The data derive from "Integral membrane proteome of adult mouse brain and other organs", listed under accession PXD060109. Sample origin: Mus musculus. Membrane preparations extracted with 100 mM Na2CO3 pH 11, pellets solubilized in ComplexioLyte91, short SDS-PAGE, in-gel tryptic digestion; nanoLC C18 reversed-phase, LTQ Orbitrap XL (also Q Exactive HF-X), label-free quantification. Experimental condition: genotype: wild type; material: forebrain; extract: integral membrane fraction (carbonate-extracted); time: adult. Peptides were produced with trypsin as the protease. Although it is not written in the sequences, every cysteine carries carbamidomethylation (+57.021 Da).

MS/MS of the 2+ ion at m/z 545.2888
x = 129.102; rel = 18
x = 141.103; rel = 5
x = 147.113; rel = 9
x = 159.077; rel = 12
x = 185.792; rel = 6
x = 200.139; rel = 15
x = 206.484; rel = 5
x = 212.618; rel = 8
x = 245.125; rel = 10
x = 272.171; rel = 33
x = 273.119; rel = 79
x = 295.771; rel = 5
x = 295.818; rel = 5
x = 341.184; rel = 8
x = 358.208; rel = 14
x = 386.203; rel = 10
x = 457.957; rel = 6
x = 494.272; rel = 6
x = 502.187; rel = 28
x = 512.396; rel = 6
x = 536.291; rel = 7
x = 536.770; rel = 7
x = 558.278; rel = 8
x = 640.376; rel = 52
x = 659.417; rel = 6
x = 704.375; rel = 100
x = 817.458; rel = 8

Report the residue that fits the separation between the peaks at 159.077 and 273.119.
The peaks are 114.042 apart, matching asparagine (N) with residue mass 114.043.

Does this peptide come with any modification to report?
Yes, it has oxidation on M8.

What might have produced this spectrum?
TGNLPANM(+15.99)KK
Probability correct: 99%

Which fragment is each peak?
y1 = 147.113, y4 = 536.291, y6 = 704.375, y7 = 817.458, b2 = 159.077, b3 = 273.119, b4 = 386.203, y1-H2O = 129.102, y6-CH4SO = 640.376, a3 = 245.125, a4 = 358.208

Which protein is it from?
Receptor-type tyrosine-protein phosphatase alpha (Ptpra, P18052), residues 579 to 588 (shared; other genes: 1).

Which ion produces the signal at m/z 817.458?
m/z 817.458 is labelled y7, which refers to the last 7 residues (LPANMKK), charge 1+.

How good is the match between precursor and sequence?
Referenced to the computed m/z of 545.2897, the error is -1.6 ppm.